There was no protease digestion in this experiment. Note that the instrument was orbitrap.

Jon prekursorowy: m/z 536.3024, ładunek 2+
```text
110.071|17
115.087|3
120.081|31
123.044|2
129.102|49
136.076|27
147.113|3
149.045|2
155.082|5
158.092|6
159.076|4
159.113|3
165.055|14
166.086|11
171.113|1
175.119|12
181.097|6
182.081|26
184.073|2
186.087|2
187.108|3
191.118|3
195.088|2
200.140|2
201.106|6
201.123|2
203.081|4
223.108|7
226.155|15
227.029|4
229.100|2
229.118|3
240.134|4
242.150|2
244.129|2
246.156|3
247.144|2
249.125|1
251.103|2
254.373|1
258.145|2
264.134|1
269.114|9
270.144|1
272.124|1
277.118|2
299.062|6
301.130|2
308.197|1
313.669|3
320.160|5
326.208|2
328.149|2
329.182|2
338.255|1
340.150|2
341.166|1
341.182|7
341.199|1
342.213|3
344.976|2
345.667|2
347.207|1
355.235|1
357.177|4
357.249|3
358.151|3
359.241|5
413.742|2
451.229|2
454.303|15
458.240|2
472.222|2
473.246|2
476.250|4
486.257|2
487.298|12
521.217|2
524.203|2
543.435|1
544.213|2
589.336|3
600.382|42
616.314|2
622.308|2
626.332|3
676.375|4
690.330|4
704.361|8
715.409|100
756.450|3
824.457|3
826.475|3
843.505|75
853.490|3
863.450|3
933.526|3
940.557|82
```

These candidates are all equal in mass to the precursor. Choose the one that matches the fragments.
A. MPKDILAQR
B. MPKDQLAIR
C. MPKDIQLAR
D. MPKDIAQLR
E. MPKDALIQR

MPKDIQLAR, candidate C. Matched b and y fragment ions: 8 for A, 8 for B, 10 for C, 8 for D and 7 for E.

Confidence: firm
Fragment ions: y(1) = 175.119; y(2) = 246.156; y(3) = 359.241; y(4) = 487.298; y(5) = 600.382; y(6) = 715.409; y(7) = 843.505; y(8) = 940.557; b(2) = 229.100; b(4) = 472.222; y(1)-17 = 158.092; y(3)-17 = 342.213; y(7)-17 = 826.475; y(7)-17^2+ = 413.742; a(2) = 201.106; int(DI-28) = 201.123; int(PK) = 226.155; int(DI) = 229.118; int(IQ) = 242.150; int(KD) = 244.129; int(PKD) = 341.182; int(IQL) = 355.235; int(DIQ) = 357.177